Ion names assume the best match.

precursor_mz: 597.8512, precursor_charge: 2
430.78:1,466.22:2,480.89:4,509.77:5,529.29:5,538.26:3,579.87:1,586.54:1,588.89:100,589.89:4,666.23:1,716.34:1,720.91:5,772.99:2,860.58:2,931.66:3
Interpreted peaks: 860.58 b6, 931.66 b7, 588.89 precursor-H2O 2+
Likeliest peptide: [TMT6plex]-LLYLGAASGT (60%)

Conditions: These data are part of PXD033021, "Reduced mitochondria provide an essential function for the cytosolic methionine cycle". Sample source (organism): Paratrimastix pyriformis. Conditions of this sample: material: cells; tmt channels: differential centrifugation subcellular fractions (LOPIT). The proteins were cleaved with trypsin. Acquisition details: instrument Orbitrap Fusion, fragmentation CID. Fragment m/z values are accurate only to about 0.5.